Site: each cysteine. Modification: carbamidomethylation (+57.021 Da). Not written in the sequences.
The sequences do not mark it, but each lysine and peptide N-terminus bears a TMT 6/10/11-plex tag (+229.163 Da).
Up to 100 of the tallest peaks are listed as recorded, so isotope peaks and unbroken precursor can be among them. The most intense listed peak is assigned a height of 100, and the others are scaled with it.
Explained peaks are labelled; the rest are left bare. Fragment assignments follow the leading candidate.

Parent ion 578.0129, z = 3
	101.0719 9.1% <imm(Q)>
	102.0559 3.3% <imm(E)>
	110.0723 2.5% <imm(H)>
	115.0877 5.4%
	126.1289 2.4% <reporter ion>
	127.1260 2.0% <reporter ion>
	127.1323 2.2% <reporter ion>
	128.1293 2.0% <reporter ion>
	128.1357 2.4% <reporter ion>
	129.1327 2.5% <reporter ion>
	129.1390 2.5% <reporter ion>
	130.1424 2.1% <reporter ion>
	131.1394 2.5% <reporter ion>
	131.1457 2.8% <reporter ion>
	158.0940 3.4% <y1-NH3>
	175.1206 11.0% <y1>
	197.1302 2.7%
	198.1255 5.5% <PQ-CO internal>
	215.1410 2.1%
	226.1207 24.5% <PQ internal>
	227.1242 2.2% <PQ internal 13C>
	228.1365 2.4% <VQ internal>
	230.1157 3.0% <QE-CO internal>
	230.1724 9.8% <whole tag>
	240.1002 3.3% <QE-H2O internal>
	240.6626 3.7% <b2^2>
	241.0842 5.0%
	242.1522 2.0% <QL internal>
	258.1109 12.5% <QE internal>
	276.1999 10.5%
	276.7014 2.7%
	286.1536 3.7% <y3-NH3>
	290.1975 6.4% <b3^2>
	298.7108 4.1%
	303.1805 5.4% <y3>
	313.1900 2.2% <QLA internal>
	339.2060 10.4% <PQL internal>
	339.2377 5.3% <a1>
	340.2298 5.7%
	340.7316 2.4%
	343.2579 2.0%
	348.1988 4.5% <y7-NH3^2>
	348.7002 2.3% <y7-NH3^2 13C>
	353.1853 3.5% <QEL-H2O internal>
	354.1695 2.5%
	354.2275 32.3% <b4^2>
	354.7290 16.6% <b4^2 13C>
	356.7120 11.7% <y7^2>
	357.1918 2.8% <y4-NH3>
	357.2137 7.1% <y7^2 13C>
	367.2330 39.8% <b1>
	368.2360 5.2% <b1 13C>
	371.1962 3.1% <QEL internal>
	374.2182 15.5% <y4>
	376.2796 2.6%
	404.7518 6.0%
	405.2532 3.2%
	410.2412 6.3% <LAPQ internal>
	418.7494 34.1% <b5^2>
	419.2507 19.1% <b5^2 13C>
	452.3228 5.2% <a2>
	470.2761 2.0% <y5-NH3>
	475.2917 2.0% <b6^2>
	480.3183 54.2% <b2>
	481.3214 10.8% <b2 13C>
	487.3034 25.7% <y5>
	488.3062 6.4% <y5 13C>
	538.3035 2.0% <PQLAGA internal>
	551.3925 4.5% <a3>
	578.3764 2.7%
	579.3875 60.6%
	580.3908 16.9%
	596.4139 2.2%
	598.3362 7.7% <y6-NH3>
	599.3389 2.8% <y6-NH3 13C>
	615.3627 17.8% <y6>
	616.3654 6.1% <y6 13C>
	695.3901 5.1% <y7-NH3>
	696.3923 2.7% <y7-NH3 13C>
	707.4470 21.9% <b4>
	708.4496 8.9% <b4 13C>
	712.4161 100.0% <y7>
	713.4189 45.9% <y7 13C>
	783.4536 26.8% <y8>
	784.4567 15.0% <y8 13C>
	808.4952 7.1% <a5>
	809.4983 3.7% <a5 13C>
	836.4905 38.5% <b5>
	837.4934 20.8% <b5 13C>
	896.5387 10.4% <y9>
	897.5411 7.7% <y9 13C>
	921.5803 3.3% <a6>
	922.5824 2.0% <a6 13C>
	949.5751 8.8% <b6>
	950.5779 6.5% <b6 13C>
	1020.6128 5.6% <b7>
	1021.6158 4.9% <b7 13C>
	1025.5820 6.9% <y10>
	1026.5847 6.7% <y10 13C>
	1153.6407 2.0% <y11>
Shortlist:
* HLVQELAPQLAGAR [0.99]
Theoretical neutral mass: 1730.9994 Da
Precursor error: +10.1 ppm
Explained intensity: 86%
Bond coverage: 12 of 13
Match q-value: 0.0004
Source protein: Rqc2 homolog RqcH (rqcH, B8FSE3)
Protein positions: 10-23
Neutral mass: 1731.017 Da
Order taken from the database: G12-A13

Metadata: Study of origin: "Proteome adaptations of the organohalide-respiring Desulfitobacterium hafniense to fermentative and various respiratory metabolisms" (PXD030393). The material is from Desulfitobacterium hafniense DCB-2. The proteins were cleaved with trypsin. Instrument and fragmentation method: Orbitrap Fusion Lumos, HCD.